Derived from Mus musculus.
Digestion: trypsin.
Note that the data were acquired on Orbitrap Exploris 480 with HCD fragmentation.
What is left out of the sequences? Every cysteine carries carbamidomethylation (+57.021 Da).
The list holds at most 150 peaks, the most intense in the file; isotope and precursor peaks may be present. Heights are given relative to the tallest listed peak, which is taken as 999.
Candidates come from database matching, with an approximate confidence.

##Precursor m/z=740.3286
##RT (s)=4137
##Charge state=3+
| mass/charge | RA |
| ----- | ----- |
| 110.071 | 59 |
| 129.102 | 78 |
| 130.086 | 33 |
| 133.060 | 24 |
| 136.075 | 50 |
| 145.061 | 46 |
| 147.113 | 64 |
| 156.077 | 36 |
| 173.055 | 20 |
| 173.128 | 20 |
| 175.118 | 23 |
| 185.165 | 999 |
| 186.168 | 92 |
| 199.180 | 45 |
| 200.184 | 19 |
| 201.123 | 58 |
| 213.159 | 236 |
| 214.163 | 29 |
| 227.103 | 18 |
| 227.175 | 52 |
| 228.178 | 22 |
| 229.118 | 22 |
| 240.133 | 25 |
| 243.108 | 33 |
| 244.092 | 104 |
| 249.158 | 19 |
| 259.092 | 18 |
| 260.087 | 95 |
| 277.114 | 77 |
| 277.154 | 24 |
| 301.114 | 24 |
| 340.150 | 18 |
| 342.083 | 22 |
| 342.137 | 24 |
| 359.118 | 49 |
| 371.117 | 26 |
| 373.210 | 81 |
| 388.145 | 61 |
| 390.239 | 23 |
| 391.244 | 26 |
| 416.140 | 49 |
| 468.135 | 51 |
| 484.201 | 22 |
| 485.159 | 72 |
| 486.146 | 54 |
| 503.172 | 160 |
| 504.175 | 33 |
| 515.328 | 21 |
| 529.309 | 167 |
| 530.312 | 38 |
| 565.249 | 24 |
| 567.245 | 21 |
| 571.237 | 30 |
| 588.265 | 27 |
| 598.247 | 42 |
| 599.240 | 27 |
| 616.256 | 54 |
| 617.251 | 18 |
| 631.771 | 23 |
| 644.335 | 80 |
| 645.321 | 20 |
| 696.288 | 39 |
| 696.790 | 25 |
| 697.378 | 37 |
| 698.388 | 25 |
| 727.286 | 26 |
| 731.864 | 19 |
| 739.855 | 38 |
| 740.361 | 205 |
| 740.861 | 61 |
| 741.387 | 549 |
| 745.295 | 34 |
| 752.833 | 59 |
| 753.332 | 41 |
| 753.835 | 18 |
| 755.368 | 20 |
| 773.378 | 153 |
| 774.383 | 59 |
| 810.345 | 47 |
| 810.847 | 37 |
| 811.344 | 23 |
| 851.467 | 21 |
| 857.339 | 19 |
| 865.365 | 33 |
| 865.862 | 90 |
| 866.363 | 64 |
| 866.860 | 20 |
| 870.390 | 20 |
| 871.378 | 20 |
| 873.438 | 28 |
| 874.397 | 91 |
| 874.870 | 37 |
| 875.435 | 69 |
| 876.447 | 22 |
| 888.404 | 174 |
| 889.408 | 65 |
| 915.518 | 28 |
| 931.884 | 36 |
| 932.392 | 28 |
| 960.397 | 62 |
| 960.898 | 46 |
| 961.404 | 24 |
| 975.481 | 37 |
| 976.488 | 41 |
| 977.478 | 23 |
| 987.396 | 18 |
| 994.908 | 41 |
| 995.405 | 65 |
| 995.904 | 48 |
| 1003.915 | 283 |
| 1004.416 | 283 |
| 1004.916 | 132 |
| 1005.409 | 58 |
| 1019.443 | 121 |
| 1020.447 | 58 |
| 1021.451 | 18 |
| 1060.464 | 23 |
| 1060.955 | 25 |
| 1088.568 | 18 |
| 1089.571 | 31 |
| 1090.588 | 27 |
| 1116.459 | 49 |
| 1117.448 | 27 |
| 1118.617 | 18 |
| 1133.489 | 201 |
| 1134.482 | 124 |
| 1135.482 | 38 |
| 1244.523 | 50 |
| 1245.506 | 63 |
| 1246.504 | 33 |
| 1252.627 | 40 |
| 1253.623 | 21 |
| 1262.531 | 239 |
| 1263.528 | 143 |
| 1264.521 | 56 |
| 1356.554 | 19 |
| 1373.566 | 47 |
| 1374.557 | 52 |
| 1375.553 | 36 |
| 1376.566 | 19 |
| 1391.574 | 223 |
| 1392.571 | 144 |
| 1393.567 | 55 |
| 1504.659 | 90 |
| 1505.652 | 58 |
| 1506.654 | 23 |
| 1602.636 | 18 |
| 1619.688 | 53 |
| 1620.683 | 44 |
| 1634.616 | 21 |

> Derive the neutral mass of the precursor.
Mass (neutral) 2217.964 Da, computed as (m/z − 1.00728) × 3.

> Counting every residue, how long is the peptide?
19 residues in total.

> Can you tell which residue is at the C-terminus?
Lysine, written K.

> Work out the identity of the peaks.
y1+ +K at 147.113 | y3+ +PE at 373.210 | y4+ +R at 529.309 | y5+ +D at 644.335 | y6+ +E at 773.378 | y7+ +D at 888.404 | y8+ +M at 1019.443 | y9+ +N at 1133.489 | y9++ at 567.245 | y10+ +E at 1262.531 | y10++ at 631.771 | y11+ +E at 1391.574 | y11++ at 696.288 | y12+ +L at 1504.659 | y12++ at 752.833 | y13+ +D at 1619.688 | y13++ at 810.345 | y15++ +DQ at 931.884 | y16++ +G at 960.397 | y17++ +S at 1003.915 | y18++ +I at 1060.464 | b2+ +VI at 213.159 | y1-H2O+ at 129.102 | y1-NH3+ at 130.086 | y6-H2O+ at 755.368 | y7-H2O+ at 870.390 | y7-NH3+ at 871.378 | y9-NH3+ at 1116.459 | y10-H2O+ at 1244.523 | y10-NH3+ at 1245.506 | y11-H2O+ at 1373.566 | y11-NH3+ at 1374.557 | y14-H2O++ at 865.365 | y14-NH3++ at 865.862 | y17-H2O++ at 994.908 | y17-NH3++ at 995.405 | a2+ at 185.165 | internal-SG at 145.061 | internal-GD at 173.055 | internal-IS-CO at 173.128 | internal-IS at 201.123 | internal-PE at 227.103 | internal-DL at 229.118 | internal-DQ at 244.092 | internal-EE at 259.092 | internal-SGD at 260.087 | internal-GDQ at 301.114 | internal-DQD at 359.118 | internal-SGDQ at 388.145 | internal-GDQD at 416.140 | internal-EENM at 504.175 | a2+ isotope at 186.168 | b2+ isotope at 214.163 | y4+ isotope at 530.312 | y11++ isotope at 696.790 | y12++ isotope at 753.332 | y12++ 2nd isotope at 753.835 | y6+ isotope at 774.383 | y13++ isotope at 810.847 | y13++ 2nd isotope at 811.344 | y14-NH3++ isotope at 866.363 | y14-NH3++ 2nd isotope at 866.860 | y7+ isotope at 889.408 | y15++ isotope at 932.392 | y16++ isotope at 960.898 | y16++ 2nd isotope at 961.404 | y17-NH3++ isotope at 995.904 | y17++ isotope at 1004.416 | y17++ 2nd isotope at 1004.916 | y8+ isotope at 1020.447 | y8+ 2nd isotope at 1021.451 | y9+ isotope at 1134.482 | y9+ 2nd isotope at 1135.482 | y10-NH3+ isotope at 1246.504 | y10+ isotope at 1263.528 | y10+ 2nd isotope at 1264.521 | y11-NH3+ isotope at 1375.553 | y11-NH3+ 2nd isotope at 1376.566 | y11+ isotope at 1392.571 | y11+ 2nd isotope at 1393.567 | y12+ isotope at 1505.652 | y12+ 2nd isotope at 1506.654 | y13+ isotope at 1620.683

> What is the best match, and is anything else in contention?
VISGDQDLEENMDEDRPEK (prob. 99%)

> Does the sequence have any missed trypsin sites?
None present.

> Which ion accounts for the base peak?
mz=185.165; ion=a2+; description=the first 2 residues (VI), charge 1+, minus CO

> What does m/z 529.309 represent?
For m/z 529.309, the assignment is y4+: the last 4 residues (RPEK), charge 1+.